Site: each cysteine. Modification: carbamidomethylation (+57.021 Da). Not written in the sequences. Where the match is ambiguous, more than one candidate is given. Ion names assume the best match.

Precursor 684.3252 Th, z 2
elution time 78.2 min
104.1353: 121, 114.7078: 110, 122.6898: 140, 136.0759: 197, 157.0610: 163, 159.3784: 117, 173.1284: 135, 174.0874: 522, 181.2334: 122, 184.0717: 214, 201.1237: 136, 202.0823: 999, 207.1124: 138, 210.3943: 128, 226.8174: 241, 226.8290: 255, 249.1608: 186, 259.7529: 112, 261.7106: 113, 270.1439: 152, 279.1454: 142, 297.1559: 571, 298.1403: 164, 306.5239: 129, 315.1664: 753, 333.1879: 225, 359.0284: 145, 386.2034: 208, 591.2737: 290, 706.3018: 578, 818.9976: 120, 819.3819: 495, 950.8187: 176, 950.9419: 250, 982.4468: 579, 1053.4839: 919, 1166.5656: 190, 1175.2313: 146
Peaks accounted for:
ion	m/z
y3 +TGR	333.1879
y5 +EE	591.2737
y6 +D	706.3018
y7 +L	819.3819
y8 +Y	982.4468
y9 +A	1053.4839
y10 +I	1166.5656
b2 +NS	202.0823
b3 +I	315.1664
b4 +A	386.2034
b2-18	184.0717
b3-18	297.1559
b3-17	298.1403
a2	174.0874
internal SI-28	173.1284
internal SI	201.1237
immonium Y	136.0759
Proposed peptide: NSIAYLDEETGR (prob. 99%)
Bonds covered: 7 of 11; Source protein: Collagen alpha-2(I) chain (Col1a2, P02466); Location: 1280-1291; Organism: Rattus norvegicus; Order taken from the database: N1-S2, T10-R12

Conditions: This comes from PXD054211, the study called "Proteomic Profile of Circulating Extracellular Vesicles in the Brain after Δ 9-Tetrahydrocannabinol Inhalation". The sample was sourced from Rattus norvegicus. Sample details: strain: Wistar; material: cerebrospinal fluid extracellular vesicles; extract: size-exclusion EV isolation, RIPA lysis, tryptic digest. Proteolysis: trypsin. Analysis was carried out on Q Exactive HF-X.